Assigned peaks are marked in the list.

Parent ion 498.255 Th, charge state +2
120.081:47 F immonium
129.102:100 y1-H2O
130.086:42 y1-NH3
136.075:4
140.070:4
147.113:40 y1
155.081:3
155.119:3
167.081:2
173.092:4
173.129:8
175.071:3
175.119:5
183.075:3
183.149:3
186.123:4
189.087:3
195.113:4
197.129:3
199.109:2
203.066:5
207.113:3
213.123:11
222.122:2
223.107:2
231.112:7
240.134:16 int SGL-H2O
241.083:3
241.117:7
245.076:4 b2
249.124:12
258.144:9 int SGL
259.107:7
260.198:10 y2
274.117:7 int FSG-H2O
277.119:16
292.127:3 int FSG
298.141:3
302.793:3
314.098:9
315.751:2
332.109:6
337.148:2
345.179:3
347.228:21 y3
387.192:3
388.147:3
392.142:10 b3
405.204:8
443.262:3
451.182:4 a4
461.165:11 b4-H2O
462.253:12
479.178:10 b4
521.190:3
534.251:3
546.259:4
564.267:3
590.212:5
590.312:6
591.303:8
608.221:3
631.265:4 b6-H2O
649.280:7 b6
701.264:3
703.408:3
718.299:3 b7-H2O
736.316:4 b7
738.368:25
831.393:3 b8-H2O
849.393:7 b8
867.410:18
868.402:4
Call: [Acetyl]-SDFSGLSLK
Match confidence: very high
Close rivals: none close
Modifications: acetylation on the N-terminus
Monoisotopic mass: 994.4971 Da
Matched intensity: 57%
Backbone bonds with an ion: 6 of 8
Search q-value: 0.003
Source protein: Gluconate 5-dehydrogenase (ABL_00102, A0A117DUG8)
Observed mass: 994.495 Da
Order taken from the database: S1-D2, G5-L6

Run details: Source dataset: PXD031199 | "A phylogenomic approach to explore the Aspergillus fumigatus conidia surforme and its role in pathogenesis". Conditions of this sample: material: conidial surface peptides (trypsin shaving); medium: potato dextrose agar. Proteins were cut into peptides with trypsin. Instrument for these spectra: Q Exactive HF.